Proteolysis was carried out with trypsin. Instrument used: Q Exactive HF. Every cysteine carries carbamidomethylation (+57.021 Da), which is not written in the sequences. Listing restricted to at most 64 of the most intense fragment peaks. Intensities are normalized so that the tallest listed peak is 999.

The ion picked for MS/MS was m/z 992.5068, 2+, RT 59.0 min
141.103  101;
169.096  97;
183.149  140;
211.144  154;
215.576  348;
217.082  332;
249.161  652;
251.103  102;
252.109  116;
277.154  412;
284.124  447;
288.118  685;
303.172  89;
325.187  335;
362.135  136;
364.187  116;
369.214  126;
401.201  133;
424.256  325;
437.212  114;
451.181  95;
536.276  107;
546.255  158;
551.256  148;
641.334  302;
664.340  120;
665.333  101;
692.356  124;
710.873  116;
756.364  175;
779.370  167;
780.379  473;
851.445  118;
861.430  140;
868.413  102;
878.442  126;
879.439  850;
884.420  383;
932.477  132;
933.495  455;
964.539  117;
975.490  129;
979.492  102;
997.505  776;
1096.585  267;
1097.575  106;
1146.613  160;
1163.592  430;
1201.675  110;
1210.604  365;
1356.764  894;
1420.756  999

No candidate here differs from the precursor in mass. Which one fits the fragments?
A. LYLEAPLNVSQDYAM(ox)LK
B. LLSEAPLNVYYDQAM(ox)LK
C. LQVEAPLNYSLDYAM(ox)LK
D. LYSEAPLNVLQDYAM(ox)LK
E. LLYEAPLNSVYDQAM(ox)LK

Candidate D. Ion matches (b and y): 4 for A, 2 for B, 2 for C, 10 for D and 2 for E.

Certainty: 99%
Marked peaks:
249.161  a2
277.154  b2
288.118  internal SEA
325.187  internal PLN
364.187  b3
424.256  internal PLNV
451.181  internal YSEA
546.255  b5-H2O
641.334  y5
710.873  y12^2+
756.364  y6
884.420  y7
979.492  y8-H2O
997.505  y8
1096.585  y9
1146.613  y10-CH4SO
1210.604  y10
1356.764  y12-CH4SO
1420.756  y12